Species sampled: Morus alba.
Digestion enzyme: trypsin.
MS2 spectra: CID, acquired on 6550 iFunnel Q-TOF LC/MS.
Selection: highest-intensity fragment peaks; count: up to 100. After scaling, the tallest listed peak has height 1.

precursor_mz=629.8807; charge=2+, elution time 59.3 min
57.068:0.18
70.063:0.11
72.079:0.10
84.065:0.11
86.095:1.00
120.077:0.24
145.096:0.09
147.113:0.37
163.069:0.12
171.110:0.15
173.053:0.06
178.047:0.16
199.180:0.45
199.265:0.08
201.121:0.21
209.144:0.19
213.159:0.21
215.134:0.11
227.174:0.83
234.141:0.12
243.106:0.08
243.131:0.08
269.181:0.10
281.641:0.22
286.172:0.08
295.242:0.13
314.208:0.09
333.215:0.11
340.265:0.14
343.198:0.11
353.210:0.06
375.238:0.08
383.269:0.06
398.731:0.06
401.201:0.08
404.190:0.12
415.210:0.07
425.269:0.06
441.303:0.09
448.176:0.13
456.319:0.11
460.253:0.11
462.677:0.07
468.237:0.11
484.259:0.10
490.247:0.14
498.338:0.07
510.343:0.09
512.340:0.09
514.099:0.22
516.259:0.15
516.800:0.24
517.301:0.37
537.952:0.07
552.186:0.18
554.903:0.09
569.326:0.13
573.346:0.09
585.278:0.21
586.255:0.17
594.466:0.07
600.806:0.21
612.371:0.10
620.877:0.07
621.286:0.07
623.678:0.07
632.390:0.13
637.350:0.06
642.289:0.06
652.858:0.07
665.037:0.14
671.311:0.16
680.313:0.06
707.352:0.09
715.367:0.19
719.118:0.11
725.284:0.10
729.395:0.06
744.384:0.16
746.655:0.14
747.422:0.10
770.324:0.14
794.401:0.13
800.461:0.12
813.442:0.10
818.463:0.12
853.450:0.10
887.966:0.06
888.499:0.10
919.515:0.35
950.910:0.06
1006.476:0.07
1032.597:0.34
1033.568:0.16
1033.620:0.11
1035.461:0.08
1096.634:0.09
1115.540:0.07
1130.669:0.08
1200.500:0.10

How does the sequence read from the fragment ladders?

The neutral mass is 1257.747 Da for the 2+ precursor at m/z 629.8807.

Series: y; read from: C-terminus; start: water plus a proton (19.018):
y1 147.113: +128.095 = K
y2 234.141: +87.028 = S
y3 333.215: +99.074 = V
y ion 632.390: +299.175 = a gap that may be L/I + W (this step gives no order)
y ion 747.422: +115.032 = D
y ion 818.463: +71.041 = A
y ion 919.515: +101.052 = T
y ion 1032.597: +113.082 = L/I
Delta mass, final y ion to intact peptide (MH+): 226.16 = tentatively L/I + L/I

b series, N-terminal end first, starting from the mass of a proton (1.007):
b2 227.174: +226.167 = tentatively L/I + L/I
b3 340.265: +113.091 = L/I
b4 441.303: +101.038 = T
b5 512.340: +71.037 = A

So far the sequence reads (226.167 Da)LTAD(299.175 Da)VSK, with masses in place of the unread parts. L stands for leucine or isoleucine, which have the same mass.

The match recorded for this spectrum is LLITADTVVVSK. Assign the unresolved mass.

226.167 Da is LL, whose residues add up to 226.168.
299.175 Da is TVV, whose residues add up to 299.185.
The peptide's calculated mass is 1257.754 Da.

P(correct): 0.90
Fragment assignments: imm. V 72.08 | imm. L/I 86.10 | y1 147.11 | a2 199.18 | b2 227.17 | y2 234.14 | y3 333.22 | b3 340.27 | internal-ITAD 401.20 | b4 441.30 | y9^2 460.25 | b5 512.34 | y10^2 516.80 | y11^2 573.35 | prec-H2O^2 620.88 | y6 632.39 | y7 747.42 | y8-H2O 800.46 | y8 818.46 | y9 919.52 | y10 1032.60